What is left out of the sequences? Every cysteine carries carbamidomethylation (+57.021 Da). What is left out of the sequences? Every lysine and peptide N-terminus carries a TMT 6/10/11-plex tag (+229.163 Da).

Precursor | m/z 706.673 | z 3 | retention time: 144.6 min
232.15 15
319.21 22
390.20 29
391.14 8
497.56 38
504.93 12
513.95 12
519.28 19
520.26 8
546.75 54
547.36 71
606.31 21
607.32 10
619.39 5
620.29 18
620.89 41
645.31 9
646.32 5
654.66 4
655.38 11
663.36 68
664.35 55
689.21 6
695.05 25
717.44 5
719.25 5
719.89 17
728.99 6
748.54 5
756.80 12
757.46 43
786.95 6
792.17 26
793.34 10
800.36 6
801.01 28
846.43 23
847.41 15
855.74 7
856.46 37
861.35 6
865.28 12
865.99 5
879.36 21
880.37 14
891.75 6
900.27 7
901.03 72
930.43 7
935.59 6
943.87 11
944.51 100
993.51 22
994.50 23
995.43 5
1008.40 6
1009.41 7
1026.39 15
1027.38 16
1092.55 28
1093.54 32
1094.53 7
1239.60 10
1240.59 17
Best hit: VCEVEFVFSEGSEASGR, 0.99
Mods: only the fixed ones
Elemental formula: C88[13C]4H141N22[15N]O32S
Calculated mass: 2116.9938 Da
Share of listed intensity explained: 41%
Cleavages seen: 11 of 16
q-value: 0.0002
Protein match: Leucine-rich repeat and WD repeat-containing protein 1 (LRWD1, Q9UFC0)
Location: 482-498
Neutral mass: 2116.997 Da
Interpreted peaks: y(7) 663.36, b(7)^2+ 546.75, y(4) 390.20, b(7) 1092.55, b(5) 846.43, y(3) 319.21, b(6) 993.51, y(6) 606.31, y(9) 879.36, y(5) 519.28, b(8)^2+ 620.29, y(2) 232.15, b(5) 13C 847.41, y(10) 1026.39, y(9) 13C 880.37, y(10)^2+ 513.95, y(10)-18^2+ 504.93, b(13)^2+ 865.28, b(11)^2+ 756.80, b(15)^2+ 943.87, b(8) 1239.60, y(6) 13C 607.32, y(7)-18 645.31, y(4) 13C 391.14, y(5) 13C 520.26, y(10)-17 1009.41, y(9)-18 861.35, y(10)-18 1008.40, b(12)^2+ 800.36, b(4) 717.44

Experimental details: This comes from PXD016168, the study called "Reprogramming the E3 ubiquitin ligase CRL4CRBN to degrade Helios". Sample: Homo sapiens. Sample conditions: run type: fraction series; strain: Jurkat; material: cells; health: T-cell acute lymphoblastic leukemia cell line; time: 4 hours; tmt channels: vehicle (DMSO) x3, ALV1 1 µM, ALV2 1 µM; fraction: 5. The proteins underwent trypsin digestion. How were the spectra acquired? On Orbitrap Fusion Lumos, using CID. Expect fragment mass errors of up to 0.5 m/z.